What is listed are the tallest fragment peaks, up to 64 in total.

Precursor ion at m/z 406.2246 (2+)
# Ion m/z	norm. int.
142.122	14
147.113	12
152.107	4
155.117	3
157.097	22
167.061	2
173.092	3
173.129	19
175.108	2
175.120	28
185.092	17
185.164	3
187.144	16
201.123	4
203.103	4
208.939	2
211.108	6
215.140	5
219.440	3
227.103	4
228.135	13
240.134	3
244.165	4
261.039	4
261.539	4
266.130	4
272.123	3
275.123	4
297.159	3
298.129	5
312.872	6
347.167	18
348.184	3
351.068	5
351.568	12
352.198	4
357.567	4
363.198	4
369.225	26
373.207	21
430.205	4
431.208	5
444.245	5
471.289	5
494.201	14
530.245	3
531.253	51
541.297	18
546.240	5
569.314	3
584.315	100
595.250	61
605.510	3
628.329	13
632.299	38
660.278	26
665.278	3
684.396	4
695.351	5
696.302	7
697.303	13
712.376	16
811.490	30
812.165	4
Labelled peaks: y1 +R at 175.120, y3 +PP at 369.225, y5 +SQ at 584.315, y6 +Q at 712.376, b2 +VQ at 228.135, y3-NH3 at 352.198, y6-NH3 at 695.351, b2-NH3 at 211.108, b3-H2O at 297.159
Best hit: VQSQPPR
Match probability: 85%
Alternative assignments: anything else - 15%
Elemental formula: C34H58N12O11; Calculated mass: 810.4348 Da; Error: -0.2 ppm; Matched intensity: 27%; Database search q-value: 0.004; Measured neutral mass: 810.435 Da; Termini: one end was not made by the enzyme; Order not fixed by the main ion series: S3-Q4

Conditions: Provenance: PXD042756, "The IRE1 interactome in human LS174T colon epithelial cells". The material is from Homo sapiens. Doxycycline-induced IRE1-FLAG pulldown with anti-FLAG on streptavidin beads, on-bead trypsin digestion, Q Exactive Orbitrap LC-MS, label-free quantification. Recorded for this sample: strain: LS174T; material: colon epithelial cell line. The protein sample was treated with trypsin for digestion. Spectrometer: Q Exactive. Peaks come from MaxQuant's processed lists, in which most multiply charged fragments are given as 1+.